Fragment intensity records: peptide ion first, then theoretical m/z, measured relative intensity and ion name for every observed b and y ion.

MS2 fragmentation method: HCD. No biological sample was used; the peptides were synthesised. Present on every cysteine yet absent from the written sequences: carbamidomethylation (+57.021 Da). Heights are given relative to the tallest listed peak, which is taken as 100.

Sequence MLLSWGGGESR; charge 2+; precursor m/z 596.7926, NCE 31
* 175.12  3 <y1+>
* 245.13  71 <b2+>
* 262.15  11 <y2+>
* 358.22  13 <b3+>
* 374.67  6 <y7++>
* 418.19  1 <y8++>
* 445.25  5 <b4+>
* 448.22  3 <y4+>
* 474.73  1 <y9++>
* 505.24  14 <y5+>
* 562.26  74 <y6+>
* 748.34  54 <y7+>
* 835.37  100 <y8+>
* 931.43  2 <b9+>
* 948.45  69 <y9+>
* 1061.54  8 <y10+>

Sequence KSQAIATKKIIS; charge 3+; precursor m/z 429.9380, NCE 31
* 106.05  57 <y1+>
* 216.13  7 <b2+>
* 219.13  28 <y2+>
* 264.66  9 <b5++>
* 300.18  3 <b6++>
* 344.19  19 <b3+>
* 345.23  17 <y6++>
* 380.75  17 <y7++>
* 415.23  100 <b4+>
* 437.29  7 <y8++>
* 460.31  21 <y4+>
* 472.81  10 <y9++>
* 478.80  33 <b9++>
* 528.31  60 <b5+>
* 535.34  52 <b10++>
* 536.84  10 <y10++>
* 580.36  53 <y11++>
* 588.41  28 <y5+>
* 591.88  17 <b11++>
* 599.35  19 <b6+>
* 689.46  28 <y6+>
* 760.49  41 <y7+>
* 828.49  12 <b8+>
* 873.58  7 <y8+>
* 944.61  9 <y9+>

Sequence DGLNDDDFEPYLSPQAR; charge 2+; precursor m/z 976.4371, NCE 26
* 175.12  2 <y1+>
* 246.16  2 <y2+>
* 286.14  5 <b3+>
* 400.18  3 <b4+>
* 471.27  32 <y4+>
* 515.21  4 <b5+>
* 558.30  43 <y5+>
* 630.24  4 <b6+>
* 671.38  9 <y6+>
* 745.26  5 <b7+>
* 834.45  3 <y7+>
* 892.33  5 <b8+>
* 931.50  100 <y8+>
* 1021.37  14 <b9+>
* 1060.54  20 <y9+>
* 1207.61  9 <y10+>
* 1281.49  2 <b11+>
* 1322.64  5 <y11+>
* 1394.57  3 <b12+>
* 1437.66  4 <y12+>
* 1481.61  2 <b13+>
* 1552.69  2 <y13+>

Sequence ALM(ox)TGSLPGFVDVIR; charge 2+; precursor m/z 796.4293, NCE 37
* 175.12  14 <y1+>
* 185.13  13 <b2+>
* 288.20  4 <y2+>
* 332.16  7 <b3+>
* 387.27  25 <y3+>
* 433.21  1 <b4+>
* 451.76  4 <y8++>
* 502.30  6 <y4+>
* 577.27  1 <b6+>
* 601.37  4 <y5+>
* 748.44  2 <y6+>
* 805.46  8 <y7+>
* 902.51  100 <y8+>
* 1015.59  10 <y9+>
* 1102.63  11 <y10+>
* 1159.65  17 <y11+>
* 1260.69  19 <y12+>

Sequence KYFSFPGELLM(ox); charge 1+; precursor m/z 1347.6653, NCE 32
* 166.05  11 <y1+>
* 279.14  16 <y2+>
* 392.22  6 <y3+>
* 439.23  8 <b3+>
* 526.27  7 <b4+>
* 673.33  44 <b5+>
* 675.34  100 <y6+>
* 822.41  10 <y7+>
* 827.41  5 <b7+>
* 956.45  22 <b8+>
* 1069.54  18 <b9+>
* 1182.62  18 <b10+>

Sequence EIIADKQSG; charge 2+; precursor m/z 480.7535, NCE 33
* 163.07  18 <y2+>
* 243.13  55 <b2+>
* 291.13  23 <y3+>
* 356.22  4 <b3+>
* 359.69  5 <y7++>
* 419.22  35 <y4+>
* 427.26  1 <b4+>
* 534.25  50 <y5+>
* 605.29  100 <y6+>
* 670.38  3 <b6+>
* 718.37  47 <y7+>
* 798.44  2 <b7+>
* 831.46  1 <y8+>

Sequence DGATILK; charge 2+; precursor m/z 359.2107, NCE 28
* 147.11  100 <y1+>
* 173.06  57 <b2+>
* 237.67  10 <y4++>
* 244.09  12 <b3+>
* 260.20  91 <y2+>
* 273.19  4 <y5++>
* 345.14  11 <b4+>
* 373.28  30 <y3+>
* 474.33  98 <y4+>
* 545.37  66 <y5+>
* 571.31  6 <b6+>
* 602.39  92 <y6+>

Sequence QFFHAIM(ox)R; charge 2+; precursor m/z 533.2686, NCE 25
* 175.12  21 <y1+>
* 276.13  54 <b2+>
* 322.17  36 <y5++>
* 395.71  54 <y6++>
* 423.20  24 <b3+>
* 435.24  29 <y3+>
* 469.24  38 <y7++>
* 506.28  89 <y4+>
* 560.26  6 <b4+>
* 631.30  6 <b5+>
* 643.33  92 <y5+>
* 744.38  5 <b6+>
* 790.40  100 <y6+>
* 891.42  6 <b7+>

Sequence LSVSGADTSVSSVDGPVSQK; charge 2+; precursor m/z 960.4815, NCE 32
* 147.11  6 <y1+>
* 201.12  18 <b2+>
* 275.17  6 <y2+>
* 300.19  4 <b3+>
* 362.20  40 <y3+>
* 387.22  8 <b4+>
* 461.27  2 <y4+>
* 515.28  3 <b6+>
* 558.32  20 <y5+>
* 615.35  100 <y6+>
* 630.31  6 <b7+>
* 730.37  48 <y7+>
* 731.36  12 <b8+>
* 810.89  1 <y17++>
* 818.39  2 <b9+>
* 829.44  15 <y8+>
* 860.42  2 <y18++>
* 916.47  28 <y9+>
* 917.46  9 <b10+>
* 1003.51  87 <y10+>
* 1004.49  23 <b11+>
* 1102.57  31 <y11+>
* 1189.61  37 <y12+>
* 1190.59  13 <b13+>
* 1290.65  26 <y13+>
* 1405.68  26 <y14+>
* 1476.72  11 <y15+>
* 1533.74  17 <y16+>
* 1620.77  15 <y17+>
* 1719.84  2 <y18+>